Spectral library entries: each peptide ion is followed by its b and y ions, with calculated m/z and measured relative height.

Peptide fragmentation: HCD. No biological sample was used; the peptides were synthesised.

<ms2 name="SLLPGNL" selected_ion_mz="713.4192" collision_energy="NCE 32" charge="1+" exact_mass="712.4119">
<m_z>201.1234 246.1448 303.1663 314.2074 400.2191 513.3031</m_z>
<intensity>11 11 6 2 100 8</intensity>
<label>"b2" "y2" "y3" "b3" "y4" "y5"</label>
</ms2>

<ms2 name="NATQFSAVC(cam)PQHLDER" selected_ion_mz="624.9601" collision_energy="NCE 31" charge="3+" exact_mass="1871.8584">
<m_z>175.1190 186.0873 287.1350 304.1616 335.1694 415.1936 419.1885 447.7250 527.7404 532.2725 562.2620 577.2746 612.7932 656.3091 669.3315 720.3311 729.8433 785.3594 793.8726 797.3900 844.3965 894.4428 1054.4735 1153.5419 1224.5790 1311.6110 1458.6794</m_z>
<intensity>12 38 13 79 4 4 11 21 32 15 3 13 16 38 24 2 39 22 5 7 10 100 51 17 8 11 7</intensity>
<label>"y1" "b2" "b3" "y2" "y5 2+" "b4" "y3" "y7 2+" "y8 2+" "y4" "b5" "y9 2+" "y10 2+" "y11 2+" "y5" "b7" "y12 2+" "b14 2+" "y13 2+" "y6" "y14 2+" "y7" "y8" "y9" "y10" "y11" "y12"</label>
</ms2>

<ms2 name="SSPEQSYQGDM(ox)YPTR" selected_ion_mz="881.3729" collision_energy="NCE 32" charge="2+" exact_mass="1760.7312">
<m_z>175.0713 175.1190 272.1241 276.1666 373.2194 401.1667 492.2162 529.2253 536.2827 573.7479 616.2573 681.2932 683.3181 745.8145 779.3206 794.3408 798.3451 837.8569 855.3665 907.3792 983.4251 1146.4884 1233.5205 1361.5791 1490.6216 1587.6744</m_z>
<intensity>5 10 2 4 60 7 2 6 18 2 4 5 26 2 3 100 10 4 75 2 52 42 63 25 9 4</intensity>
<label>"b2" "y1" "b3" "y2" "y3" "b4" "y8 2+" "b5" "y4" "y9 2+" "b6" "y11 2+" "y5" "y12 2+" "b7" "y13 2+" "y6" "y14 2+" "y7" "b8" "y8" "y9" "y10" "y11" "y12" "y13"</label>
</ms2>

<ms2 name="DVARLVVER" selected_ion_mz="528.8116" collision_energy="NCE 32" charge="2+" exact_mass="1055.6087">
<m_z>175.1190 215.1026 286.1397 304.1616 386.2454 403.2299 421.7640 442.2408 471.2982 502.2984 555.3250 615.3824 654.3933 753.4617 882.5043</m_z>
<intensity>44 12 3 3 1 7 6 6 100 11 4 19 13 15 30</intensity>
<label>"y1" "b2" "b3" "y2" "y6 2+" "y3" "y7 2+" "b4" "y8 2+" "y4" "b5" "y5" "b6" "b7" "b8"</label>
</ms2>

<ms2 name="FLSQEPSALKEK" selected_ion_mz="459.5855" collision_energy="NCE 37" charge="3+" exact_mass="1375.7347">
<m_z>147.1128 261.1598 276.1554 294.6894 348.1918 386.7318 404.2504 476.2504 517.3344 588.3715 605.2930 675.4036 772.4564 901.4989</m_z>
<intensity>26 25 20 2 2 18 39 4 24 21 5 31 100 21</intensity>
<label>"y1" "b2" "y2" "y5 2+" "b3" "y7 2+" "y3" "b4" "y4" "y5" "b5" "y6" "y7" "y8"</label>
</ms2>

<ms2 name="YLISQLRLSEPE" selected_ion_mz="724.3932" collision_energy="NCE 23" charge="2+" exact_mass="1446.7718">
<m_z>148.0604 245.1132 277.1547 374.1558 390.2387 461.1878 477.2708 574.2719 586.3195 602.3402 650.8666 718.4134 730.3730 843.4570 874.5145 971.5156 987.5986 1058.5476 1074.6306 1171.6317 1203.6732</m_z>
<intensity>2 100 25 5 6 1 2 3 6 3 2 2 7 7 3 3 3 18 7 11 47</intensity>
<label>"y1" "y2" "b2" "y3" "b3" "y4" "b4" "y5" "y10 2+" "b10 2+" "b11 2+" "b6" "y6" "y7" "b7" "y8" "b8" "y9" "b9" "y10" "b10"</label>
</ms2>

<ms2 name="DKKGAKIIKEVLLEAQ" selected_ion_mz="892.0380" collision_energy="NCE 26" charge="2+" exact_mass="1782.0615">
<m_z>147.0764 218.1135 244.1292 347.1561 372.2242 429.2456 460.2402 500.2827 556.3453 573.3243 605.8795 628.3777 662.4216 718.9636 741.4617 770.4771 783.4849 801.4352 819.0034 834.5245 854.5458 929.5302 982.6407 1042.6143 1111.6833 1155.6984 1210.7518 1283.7933 1323.8358 1411.8519 1436.9199</m_z>
<intensity>25 15 12 9 8 2 10 5 2 7 7 7 21 42 10 9 95 2 100 15 14 7 4 6 5 6 11 2 9 4 7</intensity>
<label>"y1" "y2" "b2" "y3" "b3" "b4" "y4" "b5" "b10 2+" "y5" "b11 2+" "b6" "b12 2+" "b13 2+" "b7" "y14 2+" "b14 2+" "y7" "b15 2+" "y15 2+" "b8" "y8" "b9" "y9" "b10" "y10" "b11" "y11" "b12" "y13" "b13"</label>
</ms2>

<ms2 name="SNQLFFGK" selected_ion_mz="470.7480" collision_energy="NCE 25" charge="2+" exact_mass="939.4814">
<m_z>147.1128 202.0822 204.1343 330.1408 351.2027 370.2105 427.2320 443.2249 498.2711 590.2933 611.3552 737.3617 739.4138 853.4567</m_z>
<intensity>7 51 48 26 64 8 6 13 100 4 78 2 84 4</intensity>
<label>"y1" "b2" "y2" "b3" "y3" "y6 2+" "y7 2+" "b4" "y4" "b5" "y5" "b6" "y6" "y7"</label>
</ms2>

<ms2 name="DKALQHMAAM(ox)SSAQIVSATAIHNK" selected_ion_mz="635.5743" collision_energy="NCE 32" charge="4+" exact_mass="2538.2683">
<m_z>131.0815 147.1128 244.1292 261.1557 315.1663 342.1954 347.1876 377.7140 398.2146 421.2299 470.7642 496.2307 511.2987 527.3062 557.2626 582.3358 595.9589 600.7786 644.2947 679.8132 683.3835 693.3679 713.8860 743.8425 754.4206 760.3806 787.4037 800.3845 841.4526 849.9188 858.4409 940.5211 1053.6051 1113.5179 1200.5500 1358.6191 1486.6777</m_z>
<intensity>6 12 12 14 4 4 2 6 33 14 6 2 12 2 14 16 2 18 27 31 29 4 4 100 27 14 4 22 86 2 4 39 10 4 2 4 2</intensity>
<label>"y2 2+" "y1" "b2" "y2" "b3" "y6 2+" "b6 2+" "y7 2+" "y3" "y8 2+" "y9 2+" "b14 3+" "y4" "y10 2+" "b10 2+" "y5" "b17 3+" "b11 2+" "b12 2+" "b13 2+" "y6" "b6" "y14 2+" "b14 2+" "y7" "b22 3+" "y15 2+" "b15 2+" "y8" "b16 2+" "y17 2+" "y9" "y10" "b10" "b11" "b13" "b14"</label>
</ms2>

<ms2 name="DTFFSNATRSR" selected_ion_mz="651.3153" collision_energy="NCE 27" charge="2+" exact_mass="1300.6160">
<m_z>175.1190 217.0819 262.1510 364.1503 396.2096 469.7438 511.2187 543.2780 590.3369 593.8018 791.4119 938.4802 1127.5116</m_z>
<intensity>6 4 3 6 2 4 2 6 1 100 4 2 2</intensity>
<label>"y1" "b2" "y2" "b3" "y7 2+" "y8 2+" "b4" "y9 2+" "y5" "y10 2+" "y7" "y8" "b10"</label>
</ms2>

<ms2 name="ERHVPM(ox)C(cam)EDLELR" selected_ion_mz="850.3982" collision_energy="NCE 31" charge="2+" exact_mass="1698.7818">
<m_z>175.1190 286.1510 288.2030 423.2099 522.2783 530.3297 585.7369 645.3566 706.8003 707.8263 774.3992 785.8769 934.4299 1170.4667 1178.5181 1277.5864 1412.5933 1414.6454 1525.6774</m_z>
<intensity>42 28 97 9 30 100 6 14 14 6 9 39 6 30 28 7 28 15 7</intensity>
<label>"y1" "b2" "y2" "b3" "b4" "y4" "b9 2+" "y5" "b11 2+" "y11 2+" "y6" "y12 2+" "y7" "b9" "y9" "y10" "b11" "y11" "b12"</label>
</ms2>

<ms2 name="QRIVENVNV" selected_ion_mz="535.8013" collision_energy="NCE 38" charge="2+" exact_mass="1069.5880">
<m_z>118.0863 232.1292 285.1670 398.2510 420.2403 497.3195 626.3621 740.4050 839.4734 953.5163</m_z>
<intensity>9 16 11 6 4 15 40 100 13 7</intensity>
<label>"y1" "y2" "b2" "b3" "b7 2+" "b4" "b5" "b6" "b7" "b8"</label>
</ms2>